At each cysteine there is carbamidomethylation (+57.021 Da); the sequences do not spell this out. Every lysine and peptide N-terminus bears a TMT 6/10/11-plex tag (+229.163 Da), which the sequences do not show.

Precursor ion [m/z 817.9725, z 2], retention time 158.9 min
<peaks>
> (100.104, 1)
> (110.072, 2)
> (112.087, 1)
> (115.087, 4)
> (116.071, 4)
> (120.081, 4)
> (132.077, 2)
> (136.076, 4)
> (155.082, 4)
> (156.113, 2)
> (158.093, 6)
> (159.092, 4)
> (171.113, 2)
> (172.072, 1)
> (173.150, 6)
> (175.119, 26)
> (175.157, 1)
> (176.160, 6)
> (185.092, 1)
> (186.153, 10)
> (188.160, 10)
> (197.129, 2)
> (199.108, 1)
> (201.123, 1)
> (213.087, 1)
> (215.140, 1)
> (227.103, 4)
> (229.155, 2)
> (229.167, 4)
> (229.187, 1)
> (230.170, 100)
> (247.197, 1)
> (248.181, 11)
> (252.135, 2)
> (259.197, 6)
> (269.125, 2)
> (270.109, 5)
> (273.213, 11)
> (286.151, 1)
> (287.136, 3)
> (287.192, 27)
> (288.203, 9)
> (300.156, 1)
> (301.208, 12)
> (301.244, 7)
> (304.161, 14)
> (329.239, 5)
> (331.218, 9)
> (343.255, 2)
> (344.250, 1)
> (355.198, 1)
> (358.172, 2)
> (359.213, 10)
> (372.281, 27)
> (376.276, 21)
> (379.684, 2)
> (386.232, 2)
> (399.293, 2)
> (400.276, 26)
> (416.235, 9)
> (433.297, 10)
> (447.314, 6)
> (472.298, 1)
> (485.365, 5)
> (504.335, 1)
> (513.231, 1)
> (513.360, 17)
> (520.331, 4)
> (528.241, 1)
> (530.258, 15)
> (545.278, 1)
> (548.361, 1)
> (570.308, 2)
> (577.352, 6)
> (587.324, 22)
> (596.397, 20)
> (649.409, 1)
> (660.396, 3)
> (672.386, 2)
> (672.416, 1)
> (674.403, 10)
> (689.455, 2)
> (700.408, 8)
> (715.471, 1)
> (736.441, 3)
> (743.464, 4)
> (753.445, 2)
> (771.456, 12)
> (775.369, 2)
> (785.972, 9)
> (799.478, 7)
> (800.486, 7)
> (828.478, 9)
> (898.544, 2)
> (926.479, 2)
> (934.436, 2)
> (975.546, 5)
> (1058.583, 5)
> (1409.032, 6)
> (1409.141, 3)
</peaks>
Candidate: GILM[Oxidation]FGPPGSGK
How sure: almost certain
Runners-up: none close
PTMs: oxidation on M4; Formula: C69[13C]8H125N15[15N]2O19S; Precursor error: +2.3 ppm; Matched intensity: 51%; Cleavages seen: 11 of 11; Species: Emiliania huxleyi; Neutral mass: 1633.930 Da; Residues the ladder does not order: none
Annotation:
mz,ion
230.17,tag ion
372.28,a2
287.19,b1
400.28,b2
376.28,y1
596.40,b4-CH4SO
513.36,b3
771.46,y6
433.30,y2
674.40,y5
785.97,prec-CH4SO++
828.48,y7
800.49,b6-CH4SO
259.20,a1
577.35,y4
485.37,a3
1058.58,b8
975.55,y8
743.46,b5-CH4SO
520.33,y3
120.08,imm(F)
660.40,b4
252.14,int. GPP
386.23,y6++
753.45,y6-H2O

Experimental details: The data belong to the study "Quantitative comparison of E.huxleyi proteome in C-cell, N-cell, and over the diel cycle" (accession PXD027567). The sample originates from Emiliania huxleyi. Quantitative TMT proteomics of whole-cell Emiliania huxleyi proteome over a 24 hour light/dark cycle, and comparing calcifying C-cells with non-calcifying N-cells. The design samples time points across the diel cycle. Protease for the digest: trypsin. The measurements used Q Exactive HF as the mass spectrometer and HCD for fragmentation.